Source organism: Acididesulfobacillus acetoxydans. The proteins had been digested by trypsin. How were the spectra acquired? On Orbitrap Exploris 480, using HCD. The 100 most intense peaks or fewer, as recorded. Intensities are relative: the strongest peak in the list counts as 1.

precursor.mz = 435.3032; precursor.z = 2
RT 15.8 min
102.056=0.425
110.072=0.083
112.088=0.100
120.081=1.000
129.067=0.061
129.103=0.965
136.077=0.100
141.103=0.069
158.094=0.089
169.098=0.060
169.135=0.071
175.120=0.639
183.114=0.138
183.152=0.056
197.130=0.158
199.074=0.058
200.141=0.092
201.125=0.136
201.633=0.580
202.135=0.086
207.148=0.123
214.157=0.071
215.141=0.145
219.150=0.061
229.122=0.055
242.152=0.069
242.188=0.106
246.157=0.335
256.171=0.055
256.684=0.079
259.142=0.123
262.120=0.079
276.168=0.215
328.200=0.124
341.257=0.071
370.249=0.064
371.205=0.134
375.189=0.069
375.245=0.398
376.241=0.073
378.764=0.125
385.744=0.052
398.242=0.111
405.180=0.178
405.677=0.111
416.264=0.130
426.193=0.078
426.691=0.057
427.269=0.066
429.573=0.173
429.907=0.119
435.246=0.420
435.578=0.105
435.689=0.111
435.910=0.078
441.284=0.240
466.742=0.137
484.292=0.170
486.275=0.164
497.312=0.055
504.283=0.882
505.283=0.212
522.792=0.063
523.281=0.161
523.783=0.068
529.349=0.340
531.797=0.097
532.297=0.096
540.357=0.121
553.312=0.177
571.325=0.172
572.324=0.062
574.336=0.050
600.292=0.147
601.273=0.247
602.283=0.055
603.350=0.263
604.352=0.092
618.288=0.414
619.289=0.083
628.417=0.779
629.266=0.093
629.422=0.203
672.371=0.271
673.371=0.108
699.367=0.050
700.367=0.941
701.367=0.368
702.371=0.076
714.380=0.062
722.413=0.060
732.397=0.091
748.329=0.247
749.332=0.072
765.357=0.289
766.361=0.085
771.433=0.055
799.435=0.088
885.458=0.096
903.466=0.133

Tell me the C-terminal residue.
Arginine (R).

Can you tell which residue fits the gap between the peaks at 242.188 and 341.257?
Here the gap is 99.069, a match for valine (V) with its residue mass of 99.068.

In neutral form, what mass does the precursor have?
868.592 Da, i.e. (m/z − 1.00728) × 2.

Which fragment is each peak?
112.088 [immonium R-NH3], 158.094 [y1-NH3], 175.120 [y1], 242.188 [b2], 246.157 [y2], 341.257 [b3], 370.249 [y7-NH3^2+], 378.764 [y7^2+], 416.264 [y4], 529.349 [y5], 628.417 [y6], 629.422 [y6 M+1]

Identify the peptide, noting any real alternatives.
LKVLGIAR (confidence 0.99)
Likely interfering peptide: VRDLSEVEVTR, charge 3, m/z 434.91; its peaks: 276.168 [y2], 371.205 [b3], 484.292 [b4], 504.283 [y4], 571.325 [b5], 603.350 [y5], 700.367 [b6], 732.397 [y6], 799.435 [b7]